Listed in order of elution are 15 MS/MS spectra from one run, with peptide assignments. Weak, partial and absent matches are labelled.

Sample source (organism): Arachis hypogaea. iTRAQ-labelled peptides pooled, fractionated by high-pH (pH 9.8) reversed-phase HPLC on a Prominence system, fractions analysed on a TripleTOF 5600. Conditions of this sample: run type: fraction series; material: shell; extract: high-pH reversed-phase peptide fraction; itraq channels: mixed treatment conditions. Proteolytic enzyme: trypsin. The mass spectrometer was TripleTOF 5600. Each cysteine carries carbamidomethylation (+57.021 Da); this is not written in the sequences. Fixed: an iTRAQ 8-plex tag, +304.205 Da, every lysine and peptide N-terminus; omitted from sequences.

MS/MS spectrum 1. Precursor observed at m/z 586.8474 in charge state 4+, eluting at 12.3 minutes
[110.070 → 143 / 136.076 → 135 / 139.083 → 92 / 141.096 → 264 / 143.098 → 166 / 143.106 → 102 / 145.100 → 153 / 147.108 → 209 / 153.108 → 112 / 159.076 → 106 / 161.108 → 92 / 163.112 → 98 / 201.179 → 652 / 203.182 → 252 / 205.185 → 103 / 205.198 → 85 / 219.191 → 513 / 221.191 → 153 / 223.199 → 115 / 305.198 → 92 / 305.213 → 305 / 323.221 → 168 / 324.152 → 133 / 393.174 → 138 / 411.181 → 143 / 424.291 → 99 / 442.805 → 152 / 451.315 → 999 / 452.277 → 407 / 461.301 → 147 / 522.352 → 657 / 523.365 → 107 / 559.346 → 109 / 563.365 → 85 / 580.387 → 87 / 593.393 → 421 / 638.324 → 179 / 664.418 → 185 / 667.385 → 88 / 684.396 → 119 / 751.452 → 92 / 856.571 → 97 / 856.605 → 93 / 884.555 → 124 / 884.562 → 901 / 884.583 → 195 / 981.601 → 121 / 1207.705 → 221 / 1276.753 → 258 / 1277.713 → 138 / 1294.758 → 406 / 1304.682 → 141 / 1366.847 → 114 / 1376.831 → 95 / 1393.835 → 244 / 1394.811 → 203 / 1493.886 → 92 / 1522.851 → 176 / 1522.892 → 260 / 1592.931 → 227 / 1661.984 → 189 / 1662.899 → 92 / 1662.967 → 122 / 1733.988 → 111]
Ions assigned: y1 +K at 451.32, y2 +A at 522.35, y3 +A at 593.39, y4 +A at 664.42, y5 +S at 751.45, b1 +F at 452.28, b2 +K at 884.58, b6 at 1294.76, b7 +V at 1393.84, b9 +QA at 1592.93, b6-H2O at 1276.75, b6-NH3 at 1277.71, b10-NH3 at 1662.90, b11-NH3 at 1733.99, a1 at 424.29, a2 at 856.57, internal PPE at 324.15, tag ion at 305.21
Leading candidate: FKPPESVQASAAAK at M+1 (80%) / FKPPESVQ[+0.9840]ASAAAK (10%)
Deamidation and a 13C precursor both add about 1 Da.

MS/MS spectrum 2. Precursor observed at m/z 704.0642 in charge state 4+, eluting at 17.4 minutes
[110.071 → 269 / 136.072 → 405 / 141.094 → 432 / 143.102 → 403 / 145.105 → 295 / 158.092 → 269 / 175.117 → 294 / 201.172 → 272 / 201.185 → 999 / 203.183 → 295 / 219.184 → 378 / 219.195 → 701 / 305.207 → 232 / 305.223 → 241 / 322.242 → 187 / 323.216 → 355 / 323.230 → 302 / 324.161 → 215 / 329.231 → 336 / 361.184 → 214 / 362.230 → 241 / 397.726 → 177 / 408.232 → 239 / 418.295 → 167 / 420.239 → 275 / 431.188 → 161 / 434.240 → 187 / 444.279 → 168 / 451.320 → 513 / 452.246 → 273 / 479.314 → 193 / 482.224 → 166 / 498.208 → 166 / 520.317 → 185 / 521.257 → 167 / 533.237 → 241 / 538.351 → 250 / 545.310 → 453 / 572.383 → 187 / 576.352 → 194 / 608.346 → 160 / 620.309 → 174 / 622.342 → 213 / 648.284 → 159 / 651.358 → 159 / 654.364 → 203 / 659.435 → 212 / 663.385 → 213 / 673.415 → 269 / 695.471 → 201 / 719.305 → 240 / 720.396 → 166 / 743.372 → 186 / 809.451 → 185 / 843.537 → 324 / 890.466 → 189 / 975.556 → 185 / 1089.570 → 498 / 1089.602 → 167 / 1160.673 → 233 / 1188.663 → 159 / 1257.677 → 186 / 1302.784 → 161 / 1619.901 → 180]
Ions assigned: -
Leading candidate: not identified

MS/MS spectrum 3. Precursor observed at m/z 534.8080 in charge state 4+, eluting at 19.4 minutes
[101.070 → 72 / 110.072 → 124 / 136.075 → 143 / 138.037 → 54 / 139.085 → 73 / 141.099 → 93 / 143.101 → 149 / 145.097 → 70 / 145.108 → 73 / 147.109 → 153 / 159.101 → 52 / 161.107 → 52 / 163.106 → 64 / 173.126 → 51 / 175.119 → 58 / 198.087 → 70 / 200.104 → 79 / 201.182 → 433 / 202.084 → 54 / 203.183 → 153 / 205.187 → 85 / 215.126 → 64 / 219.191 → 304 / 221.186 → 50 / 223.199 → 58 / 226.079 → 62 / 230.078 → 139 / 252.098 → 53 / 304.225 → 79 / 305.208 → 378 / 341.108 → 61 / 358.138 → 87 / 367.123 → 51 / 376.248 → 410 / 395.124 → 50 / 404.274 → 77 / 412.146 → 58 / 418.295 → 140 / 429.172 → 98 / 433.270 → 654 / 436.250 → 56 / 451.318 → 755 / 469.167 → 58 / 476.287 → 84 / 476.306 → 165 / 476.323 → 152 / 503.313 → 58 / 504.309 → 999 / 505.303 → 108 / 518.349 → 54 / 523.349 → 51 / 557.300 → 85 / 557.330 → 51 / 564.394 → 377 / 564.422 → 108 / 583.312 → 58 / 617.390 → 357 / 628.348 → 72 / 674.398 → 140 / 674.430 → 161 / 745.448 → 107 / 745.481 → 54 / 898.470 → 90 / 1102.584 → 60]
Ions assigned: y1 +K at 451.32, y2 +L at 564.39, b1 +A at 376.25, b2 +G at 433.27, b3 +A at 504.31, b4 +I at 617.39, b6 +GA at 745.45, b9 +NN[+0.9840]Q at 1102.58, a3 at 476.31, internal QA at 200.10, internal NN[+0.9840] at 230.08, internal NN[+0.9840]Q at 358.14, internal ANN[+0.9840]Q at 429.17, imm(Q) at 101.07
Leading candidate: AGAIGANN[+0.9840]QAAQSILK (40%) / AGAIGAN[+0.9840]NQAAQSILK (35%) / AGAIGANNQ[+0.9840]AAQSILK (10%) / AGAIGANNQAAQ[+0.9840]SILK (5%)
These differ only in where the modification sits.

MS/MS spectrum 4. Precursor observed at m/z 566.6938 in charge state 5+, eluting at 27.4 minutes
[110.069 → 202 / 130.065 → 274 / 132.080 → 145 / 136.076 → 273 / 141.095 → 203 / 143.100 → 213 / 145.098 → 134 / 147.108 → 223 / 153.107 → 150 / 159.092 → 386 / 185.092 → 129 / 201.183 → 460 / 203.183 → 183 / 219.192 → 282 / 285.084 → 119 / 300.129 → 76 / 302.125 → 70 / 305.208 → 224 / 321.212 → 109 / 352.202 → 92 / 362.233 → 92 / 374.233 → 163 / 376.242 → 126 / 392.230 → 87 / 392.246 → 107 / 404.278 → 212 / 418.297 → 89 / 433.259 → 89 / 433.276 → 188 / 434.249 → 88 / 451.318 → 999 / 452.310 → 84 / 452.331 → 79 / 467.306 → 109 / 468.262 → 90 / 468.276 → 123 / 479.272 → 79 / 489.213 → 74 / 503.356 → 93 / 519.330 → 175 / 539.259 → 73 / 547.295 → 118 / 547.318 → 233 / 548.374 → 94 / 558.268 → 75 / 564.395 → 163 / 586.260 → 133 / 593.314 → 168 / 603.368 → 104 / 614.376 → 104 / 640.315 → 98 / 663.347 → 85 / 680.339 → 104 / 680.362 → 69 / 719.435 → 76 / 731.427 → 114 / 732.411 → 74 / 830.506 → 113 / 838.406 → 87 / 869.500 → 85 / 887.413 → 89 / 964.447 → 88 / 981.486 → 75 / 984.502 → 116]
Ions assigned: y1 +K at 451.32, y2 +I at 564.40, y5 2+ +VN[+0.9840]S at 433.28, y7 2+ +ID at 547.32, b1 +S at 392.25, b2 +S at 479.27, b3 +N at 593.31, b4 +S at 680.36, b6-NH3 at 964.45, internal PSYTH at 586.26, imm(H) at 110.07, imm(Y) at 136.08, imm(W) at 159.09
Leading candidate: SSNSWDPSYTHIGIDVN[+0.9840]SIK (35%) / SSNSWDPSYTHIGIDVNSIK at M+1 (15%)
Deamidation and a 13C precursor both add about 1 Da.

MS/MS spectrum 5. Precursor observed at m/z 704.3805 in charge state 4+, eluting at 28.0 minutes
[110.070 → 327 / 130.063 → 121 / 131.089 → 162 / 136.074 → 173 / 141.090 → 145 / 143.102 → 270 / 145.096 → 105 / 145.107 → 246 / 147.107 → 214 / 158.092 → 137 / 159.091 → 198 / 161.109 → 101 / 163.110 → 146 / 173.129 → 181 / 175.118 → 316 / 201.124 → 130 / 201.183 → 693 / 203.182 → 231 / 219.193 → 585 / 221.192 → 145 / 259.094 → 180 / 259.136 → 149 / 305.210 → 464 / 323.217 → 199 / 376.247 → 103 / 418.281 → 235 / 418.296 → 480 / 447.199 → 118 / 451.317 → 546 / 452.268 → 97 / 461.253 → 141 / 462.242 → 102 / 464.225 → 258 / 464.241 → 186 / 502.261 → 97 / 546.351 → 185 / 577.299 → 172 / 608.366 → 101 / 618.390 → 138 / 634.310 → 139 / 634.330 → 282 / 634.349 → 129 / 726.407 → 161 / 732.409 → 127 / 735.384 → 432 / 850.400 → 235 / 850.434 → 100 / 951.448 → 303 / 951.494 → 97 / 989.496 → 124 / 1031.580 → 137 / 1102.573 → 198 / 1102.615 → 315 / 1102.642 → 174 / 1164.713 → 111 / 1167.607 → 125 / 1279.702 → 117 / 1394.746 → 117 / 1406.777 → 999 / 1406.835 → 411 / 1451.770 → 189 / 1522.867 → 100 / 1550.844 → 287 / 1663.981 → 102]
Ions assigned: y1 +R at 175.12, y4 +GMT at 464.23, y5 +I at 577.30, y6 +G at 634.33, y7 +T at 735.38, y8 +D at 850.40, y9 +T at 951.45, b1 +I at 418.30, b2 +Q at 546.35, b4 +AD at 732.41, b5 +K at 1164.71, b7 +DN[+0.9840] at 1394.75, b8 +G at 1451.77, b8 2+ at 726.41, b9 +V at 1550.84, y1-NH3 at 158.09, y2-NH3 at 259.14, y4-NH3 at 447.20, b14-H2O 2+ at 1031.58, b17-NH3 2+ at 1167.61, a9 at 1522.87, tag ion at 305.21
Leading candidate: IQADKDN[+0.9840]GVISITDTGIGMTR (90%)

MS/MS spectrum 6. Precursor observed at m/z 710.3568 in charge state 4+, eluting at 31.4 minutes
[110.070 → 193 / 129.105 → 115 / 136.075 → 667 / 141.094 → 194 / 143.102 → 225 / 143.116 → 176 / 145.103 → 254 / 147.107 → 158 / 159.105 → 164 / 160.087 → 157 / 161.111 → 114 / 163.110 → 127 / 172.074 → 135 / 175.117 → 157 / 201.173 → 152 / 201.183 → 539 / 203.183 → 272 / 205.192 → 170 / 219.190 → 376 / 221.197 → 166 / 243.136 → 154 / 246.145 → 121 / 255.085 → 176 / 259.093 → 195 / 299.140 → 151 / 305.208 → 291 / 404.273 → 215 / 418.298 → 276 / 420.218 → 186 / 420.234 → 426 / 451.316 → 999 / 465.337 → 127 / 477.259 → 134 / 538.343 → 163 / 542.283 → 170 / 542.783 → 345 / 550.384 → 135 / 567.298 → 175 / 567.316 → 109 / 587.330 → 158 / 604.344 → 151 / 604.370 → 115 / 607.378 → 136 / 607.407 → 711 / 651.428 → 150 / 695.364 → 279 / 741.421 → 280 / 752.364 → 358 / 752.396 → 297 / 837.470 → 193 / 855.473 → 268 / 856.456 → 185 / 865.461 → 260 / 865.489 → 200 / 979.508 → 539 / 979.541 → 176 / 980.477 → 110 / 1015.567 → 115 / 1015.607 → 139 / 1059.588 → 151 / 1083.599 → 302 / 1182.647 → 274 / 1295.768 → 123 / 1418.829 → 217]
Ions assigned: y1 +K at 451.32, y2 +V at 550.38, y3 +G at 607.41, b1 +D at 420.23, b2 +F at 567.32, b3 +Q at 695.36, b4 +G at 752.40, b5 +L at 865.46, b6 +N at 979.51, a5 at 837.47, imm(Y) at 136.08
Leading candidate: DFQGLNPNSFDGN[+0.9840]GNYSVGVK (60%) / DFQGLNPNSFDGNGN[+0.9840]YSVGVK (15%) / DFQGLNPN[+0.9840]SFDGNGNYSVGVK (10%)

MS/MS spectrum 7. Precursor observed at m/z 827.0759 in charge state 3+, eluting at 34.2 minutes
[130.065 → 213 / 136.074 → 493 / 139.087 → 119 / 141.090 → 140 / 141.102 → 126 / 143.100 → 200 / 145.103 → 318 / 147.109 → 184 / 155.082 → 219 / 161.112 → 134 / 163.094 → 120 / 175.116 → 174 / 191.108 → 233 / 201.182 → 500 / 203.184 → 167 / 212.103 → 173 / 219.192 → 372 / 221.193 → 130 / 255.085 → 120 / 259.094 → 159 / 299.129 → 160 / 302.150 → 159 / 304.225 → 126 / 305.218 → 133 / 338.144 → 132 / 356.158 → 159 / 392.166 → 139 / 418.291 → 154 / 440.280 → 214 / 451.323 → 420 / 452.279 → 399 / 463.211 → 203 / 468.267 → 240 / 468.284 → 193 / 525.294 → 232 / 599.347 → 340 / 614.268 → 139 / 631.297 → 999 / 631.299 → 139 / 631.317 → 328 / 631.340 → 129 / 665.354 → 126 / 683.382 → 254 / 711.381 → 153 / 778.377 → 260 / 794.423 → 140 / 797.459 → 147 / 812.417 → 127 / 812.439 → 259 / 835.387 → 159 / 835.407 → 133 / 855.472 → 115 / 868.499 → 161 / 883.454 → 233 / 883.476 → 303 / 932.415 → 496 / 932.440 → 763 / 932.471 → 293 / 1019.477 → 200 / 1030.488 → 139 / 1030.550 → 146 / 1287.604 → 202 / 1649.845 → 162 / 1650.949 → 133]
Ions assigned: y1 +K at 451.32, b1 +F at 452.28, b2 +F at 599.35, b4 +PT at 797.46, b5 +A at 868.50, imm(Y) at 136.07, tag ion at 305.22
Leading candidate: FFPTAEESMDYYNQK at M+1 (45%)

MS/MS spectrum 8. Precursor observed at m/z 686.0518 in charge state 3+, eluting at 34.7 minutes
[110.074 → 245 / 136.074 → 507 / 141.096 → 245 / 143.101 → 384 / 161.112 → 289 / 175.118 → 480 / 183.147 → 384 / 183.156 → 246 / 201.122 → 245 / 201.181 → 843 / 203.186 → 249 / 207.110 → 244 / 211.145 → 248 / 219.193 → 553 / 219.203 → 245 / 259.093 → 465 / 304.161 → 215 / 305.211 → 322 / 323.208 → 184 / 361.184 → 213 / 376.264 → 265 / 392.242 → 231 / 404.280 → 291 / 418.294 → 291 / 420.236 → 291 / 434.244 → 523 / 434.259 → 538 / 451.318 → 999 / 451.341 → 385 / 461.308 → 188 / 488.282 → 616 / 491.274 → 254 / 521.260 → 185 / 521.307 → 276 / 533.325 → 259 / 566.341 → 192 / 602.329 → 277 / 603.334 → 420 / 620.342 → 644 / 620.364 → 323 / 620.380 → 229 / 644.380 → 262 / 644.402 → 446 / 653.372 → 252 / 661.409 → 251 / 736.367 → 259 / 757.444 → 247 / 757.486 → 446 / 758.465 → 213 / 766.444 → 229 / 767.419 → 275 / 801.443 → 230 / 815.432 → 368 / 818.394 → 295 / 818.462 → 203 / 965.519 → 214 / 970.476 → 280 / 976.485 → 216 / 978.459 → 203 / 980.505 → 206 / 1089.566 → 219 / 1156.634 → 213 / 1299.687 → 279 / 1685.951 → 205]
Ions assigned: y1 +R at 175.12, y2 +E at 304.16, y4 +AI at 488.28, y5 +N at 602.33, y7 +Q[+0.9840]S at 818.39, y9 +SA at 976.49, y10 +I at 1089.57, y12 +PI at 1299.69, b1 +E at 434.26, b3 +PL at 644.40, b4 +I at 757.49, tag ion at 305.21
Leading candidate: EPLIPIISAQ[+0.9840]SNAIER (65%) / EPLIPIISAQSN[+0.9840]AIER (30%)
These differ only in where the modification sits.

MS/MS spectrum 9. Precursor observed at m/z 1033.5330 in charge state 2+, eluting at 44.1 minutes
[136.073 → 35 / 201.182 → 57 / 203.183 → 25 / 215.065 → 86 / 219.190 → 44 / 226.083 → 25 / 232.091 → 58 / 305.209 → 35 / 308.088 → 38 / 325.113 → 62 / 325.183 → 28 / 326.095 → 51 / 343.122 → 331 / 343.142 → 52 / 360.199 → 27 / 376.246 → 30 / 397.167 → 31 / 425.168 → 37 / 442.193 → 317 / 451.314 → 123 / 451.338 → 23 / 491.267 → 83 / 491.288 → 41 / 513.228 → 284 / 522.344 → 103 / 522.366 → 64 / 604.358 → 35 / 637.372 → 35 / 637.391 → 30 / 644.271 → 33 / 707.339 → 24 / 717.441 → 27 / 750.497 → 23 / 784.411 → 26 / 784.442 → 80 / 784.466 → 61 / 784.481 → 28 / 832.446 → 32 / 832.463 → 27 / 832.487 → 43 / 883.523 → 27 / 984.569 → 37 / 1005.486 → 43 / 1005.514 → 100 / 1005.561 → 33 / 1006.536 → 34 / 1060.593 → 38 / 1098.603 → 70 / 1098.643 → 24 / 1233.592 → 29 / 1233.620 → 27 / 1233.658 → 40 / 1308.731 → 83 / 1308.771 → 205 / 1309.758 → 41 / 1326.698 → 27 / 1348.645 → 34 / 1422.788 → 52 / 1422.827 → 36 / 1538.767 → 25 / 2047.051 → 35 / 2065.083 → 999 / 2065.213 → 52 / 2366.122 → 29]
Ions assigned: y3 +QGR at 360.20, y6 +FAE at 707.34, y9 +GQI at 1005.51, y11 +IN[+0.9840] at 1233.62, y12 +D at 1348.65, b1 +A at 376.25, b2 +D at 491.27, b3 +L at 604.36, b4 +L at 717.44, b5 +D at 832.46, b7 +IN[+0.9840] at 1060.59, precursor at 2065.08, tag ion at 305.21
Leading candidate: ADLLDIN[+0.9840]GQIFAEQGR at M+1 (60%)

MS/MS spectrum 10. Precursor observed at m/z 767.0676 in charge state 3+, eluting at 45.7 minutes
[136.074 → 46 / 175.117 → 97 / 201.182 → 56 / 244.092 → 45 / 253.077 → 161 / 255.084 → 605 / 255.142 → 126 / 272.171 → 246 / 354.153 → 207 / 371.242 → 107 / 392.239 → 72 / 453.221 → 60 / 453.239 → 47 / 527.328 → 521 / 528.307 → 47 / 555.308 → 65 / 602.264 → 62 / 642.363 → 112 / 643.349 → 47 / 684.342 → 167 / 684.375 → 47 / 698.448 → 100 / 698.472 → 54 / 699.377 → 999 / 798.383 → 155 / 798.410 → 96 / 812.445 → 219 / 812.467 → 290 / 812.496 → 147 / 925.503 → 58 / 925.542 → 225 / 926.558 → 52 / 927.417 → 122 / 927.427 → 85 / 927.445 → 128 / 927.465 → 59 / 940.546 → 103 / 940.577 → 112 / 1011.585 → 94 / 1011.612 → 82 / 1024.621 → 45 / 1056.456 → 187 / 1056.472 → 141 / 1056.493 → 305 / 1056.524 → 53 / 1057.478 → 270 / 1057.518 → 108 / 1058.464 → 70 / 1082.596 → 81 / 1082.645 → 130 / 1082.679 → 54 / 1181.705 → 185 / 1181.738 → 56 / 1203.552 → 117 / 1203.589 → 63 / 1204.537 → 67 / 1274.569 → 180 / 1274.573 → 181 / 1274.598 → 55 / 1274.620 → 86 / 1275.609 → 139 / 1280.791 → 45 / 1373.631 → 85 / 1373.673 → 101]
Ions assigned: y1 +R at 175.12, y2 +P at 272.17, y3 +V at 371.24, y5 +GV at 527.33, y6 +N[+0.9840] at 642.36, y7 +G at 699.38, y8 +L at 812.47, y9 +L at 925.54, y10 +V at 1024.62, b1 +S at 392.24, b2 +Y at 555.31, b3 +E at 684.34, b4 +N at 798.38, b5 +E at 927.45, b6 +E at 1056.47, b7 +F at 1203.55, b8 +A at 1274.57, b9 +V at 1373.67, y2-NH3 at 255.14, internal EN at 244.09, imm(Y) at 136.07, b6 13C at 1057.48
Leading candidate: SYENEEFAVLLGN[+0.9840]GVVPR at M+1 (90%)

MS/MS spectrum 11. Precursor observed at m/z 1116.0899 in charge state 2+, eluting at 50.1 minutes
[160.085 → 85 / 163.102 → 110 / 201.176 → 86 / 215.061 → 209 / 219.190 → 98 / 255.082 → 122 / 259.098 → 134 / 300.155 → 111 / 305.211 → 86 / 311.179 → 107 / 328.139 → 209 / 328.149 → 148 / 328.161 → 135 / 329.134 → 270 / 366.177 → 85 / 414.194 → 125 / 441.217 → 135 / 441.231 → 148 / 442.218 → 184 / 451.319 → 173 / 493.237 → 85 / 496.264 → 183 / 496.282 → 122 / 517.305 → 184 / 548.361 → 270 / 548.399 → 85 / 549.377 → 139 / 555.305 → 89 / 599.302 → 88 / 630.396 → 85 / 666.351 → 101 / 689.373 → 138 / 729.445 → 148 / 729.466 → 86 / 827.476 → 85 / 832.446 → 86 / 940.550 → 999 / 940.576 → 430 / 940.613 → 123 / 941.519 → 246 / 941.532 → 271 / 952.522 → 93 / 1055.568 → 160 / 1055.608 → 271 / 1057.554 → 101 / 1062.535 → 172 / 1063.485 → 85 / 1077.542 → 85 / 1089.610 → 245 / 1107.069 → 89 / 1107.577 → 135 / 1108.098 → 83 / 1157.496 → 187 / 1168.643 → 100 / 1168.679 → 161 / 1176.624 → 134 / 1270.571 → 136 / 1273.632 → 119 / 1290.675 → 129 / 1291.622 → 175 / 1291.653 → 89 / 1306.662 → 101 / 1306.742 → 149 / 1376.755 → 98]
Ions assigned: -
Leading candidate: unidentified

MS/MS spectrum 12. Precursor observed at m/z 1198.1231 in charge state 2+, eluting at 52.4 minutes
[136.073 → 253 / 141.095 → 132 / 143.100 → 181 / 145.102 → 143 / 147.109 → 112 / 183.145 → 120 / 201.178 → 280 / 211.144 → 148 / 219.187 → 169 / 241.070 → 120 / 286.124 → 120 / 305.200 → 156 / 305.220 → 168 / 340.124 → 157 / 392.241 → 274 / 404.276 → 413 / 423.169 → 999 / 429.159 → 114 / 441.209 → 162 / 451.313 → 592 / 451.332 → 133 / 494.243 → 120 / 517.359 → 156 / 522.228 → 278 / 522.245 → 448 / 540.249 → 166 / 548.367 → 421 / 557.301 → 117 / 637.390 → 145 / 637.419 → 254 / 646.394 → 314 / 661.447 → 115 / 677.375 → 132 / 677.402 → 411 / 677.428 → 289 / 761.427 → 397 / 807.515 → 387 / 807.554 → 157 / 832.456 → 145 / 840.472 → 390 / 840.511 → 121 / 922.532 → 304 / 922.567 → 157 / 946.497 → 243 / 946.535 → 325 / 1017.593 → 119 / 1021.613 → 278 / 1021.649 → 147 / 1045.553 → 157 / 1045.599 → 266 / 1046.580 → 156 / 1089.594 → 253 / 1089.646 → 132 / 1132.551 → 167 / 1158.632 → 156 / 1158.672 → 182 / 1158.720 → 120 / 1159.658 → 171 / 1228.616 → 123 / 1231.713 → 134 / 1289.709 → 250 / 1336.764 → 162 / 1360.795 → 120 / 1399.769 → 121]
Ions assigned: y1 +K at 451.31, y2 +P at 548.37, y3 +E at 677.40, b1 +V at 404.28, b4 +DLE at 761.43
Leading candidate: VDLESAVTEDGEPAEPK at M+1 (45%)

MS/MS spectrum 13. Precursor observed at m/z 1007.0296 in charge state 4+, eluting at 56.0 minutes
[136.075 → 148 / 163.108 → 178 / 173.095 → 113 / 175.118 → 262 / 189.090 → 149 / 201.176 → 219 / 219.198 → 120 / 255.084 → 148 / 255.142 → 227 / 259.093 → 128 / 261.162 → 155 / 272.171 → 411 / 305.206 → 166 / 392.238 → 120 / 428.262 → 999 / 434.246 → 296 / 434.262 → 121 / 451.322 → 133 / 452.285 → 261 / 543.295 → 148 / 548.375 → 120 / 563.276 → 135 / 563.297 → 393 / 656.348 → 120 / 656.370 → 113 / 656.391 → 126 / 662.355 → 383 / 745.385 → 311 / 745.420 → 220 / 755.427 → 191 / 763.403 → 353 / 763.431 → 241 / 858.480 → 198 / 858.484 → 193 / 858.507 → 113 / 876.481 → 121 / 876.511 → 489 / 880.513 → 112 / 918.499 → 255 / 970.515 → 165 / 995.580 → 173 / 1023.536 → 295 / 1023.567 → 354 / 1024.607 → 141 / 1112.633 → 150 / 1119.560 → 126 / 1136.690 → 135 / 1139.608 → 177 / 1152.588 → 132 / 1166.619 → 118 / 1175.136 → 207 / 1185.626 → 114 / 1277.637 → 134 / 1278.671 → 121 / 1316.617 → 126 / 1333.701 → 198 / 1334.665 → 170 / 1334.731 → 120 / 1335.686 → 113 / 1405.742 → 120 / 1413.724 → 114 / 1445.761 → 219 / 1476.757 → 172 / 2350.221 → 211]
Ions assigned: y1 +R at 175.12, y2 +P at 272.17, y4 +GV at 428.26, y5 +D at 543.30, y6 +L at 656.37, y7 +V at 755.43, y8 +Y at 918.50, y12 at 1277.64, y13 +G at 1334.67, y15 +AA at 1476.76, b1 +E at 434.26, b2 +E at 563.30, b3 +V at 662.36, b4 +T at 763.40, b5 +L at 876.51, b6 +F at 1023.57, b19 2+ at 1139.61, b20 2+ +A at 1175.14, y2-NH3 at 255.14, b5-H2O at 858.48, b20-NH3 2+ at 1166.62, imm(Y) at 136.08
Leading candidate: EEVTLFLGN[+0.9840]AGTAMRPLTAAVTAAGGNTSYVLDGVPR (65%) / EEVTLFLGNAGTAMRPLTAAVTAAGGNTSYVLDGVPR at M+1 (15%)
Deamidation and a 13C precursor both add about 1 Da.

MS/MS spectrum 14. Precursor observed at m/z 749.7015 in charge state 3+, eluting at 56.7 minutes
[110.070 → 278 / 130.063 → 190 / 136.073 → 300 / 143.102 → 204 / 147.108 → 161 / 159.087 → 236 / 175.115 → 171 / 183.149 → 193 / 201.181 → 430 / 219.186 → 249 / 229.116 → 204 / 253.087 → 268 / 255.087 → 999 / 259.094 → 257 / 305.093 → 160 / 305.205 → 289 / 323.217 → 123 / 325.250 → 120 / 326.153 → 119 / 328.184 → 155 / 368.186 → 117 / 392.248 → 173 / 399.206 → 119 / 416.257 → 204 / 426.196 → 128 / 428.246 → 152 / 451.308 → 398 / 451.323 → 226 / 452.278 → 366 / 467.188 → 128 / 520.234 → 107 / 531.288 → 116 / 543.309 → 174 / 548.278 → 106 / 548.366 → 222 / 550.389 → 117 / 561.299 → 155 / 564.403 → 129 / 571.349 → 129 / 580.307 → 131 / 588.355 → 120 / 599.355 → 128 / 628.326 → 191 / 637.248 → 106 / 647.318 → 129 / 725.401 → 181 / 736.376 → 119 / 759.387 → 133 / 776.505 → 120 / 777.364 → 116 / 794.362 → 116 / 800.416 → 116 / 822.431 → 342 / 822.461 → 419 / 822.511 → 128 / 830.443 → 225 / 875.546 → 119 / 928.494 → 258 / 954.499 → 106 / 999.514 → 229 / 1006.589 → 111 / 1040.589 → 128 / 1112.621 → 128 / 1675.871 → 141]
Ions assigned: b1 +F at 452.28, b2 +F at 599.36, b4 +SN at 800.42, b5 +Q at 928.49, b6 +A at 999.51, b7 +L at 1112.62, a2 at 571.35, imm(H) at 110.07
Leading candidate: FFSNQALQAIDHVMM[+15.9949]SS at M+1 (20%) / FFSNQALQAIDHVM[+15.9949]MSS at M+1 (15%)
These differ only in where the modification sits.

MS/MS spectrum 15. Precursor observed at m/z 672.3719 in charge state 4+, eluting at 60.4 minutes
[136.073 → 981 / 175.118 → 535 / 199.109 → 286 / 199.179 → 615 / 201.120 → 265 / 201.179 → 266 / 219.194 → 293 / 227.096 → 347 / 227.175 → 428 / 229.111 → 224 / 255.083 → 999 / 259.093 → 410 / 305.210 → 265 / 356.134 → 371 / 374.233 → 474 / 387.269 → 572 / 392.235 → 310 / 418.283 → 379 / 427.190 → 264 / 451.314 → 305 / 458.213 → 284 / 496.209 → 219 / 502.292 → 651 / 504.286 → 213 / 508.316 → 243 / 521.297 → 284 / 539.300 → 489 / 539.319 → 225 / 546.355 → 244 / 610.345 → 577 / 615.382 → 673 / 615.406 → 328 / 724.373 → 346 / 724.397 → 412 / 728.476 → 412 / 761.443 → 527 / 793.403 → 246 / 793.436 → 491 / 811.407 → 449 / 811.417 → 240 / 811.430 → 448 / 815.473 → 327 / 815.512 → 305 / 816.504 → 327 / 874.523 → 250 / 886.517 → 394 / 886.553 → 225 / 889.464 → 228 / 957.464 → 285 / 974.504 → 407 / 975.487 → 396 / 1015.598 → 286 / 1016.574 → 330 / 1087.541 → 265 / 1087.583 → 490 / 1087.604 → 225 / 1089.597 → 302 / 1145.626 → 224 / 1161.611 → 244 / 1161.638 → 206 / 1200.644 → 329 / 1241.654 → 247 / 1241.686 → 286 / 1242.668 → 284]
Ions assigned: y1 +R at 175.12, y3 +LV at 387.27, y4 +D at 502.29, y5 +L at 615.38, y6 +L at 728.48, y7 +S at 815.51, y8 +A at 886.55, y9 +E at 1015.60, y11 +PE at 1241.69, b2 +SF at 539.32, b3 +A at 610.35, b4 +N at 724.40, b5 +S at 811.43, b6 +Y at 974.50, b7 +L at 1087.58, b8 +L at 1200.64, b2-H2O at 521.30, b5-H2O at 793.40, b6-NH3 at 957.46, imm(Y) at 136.07
Leading candidate: SFANSYLLLMPEEASLLDLVR at M+1 (99%)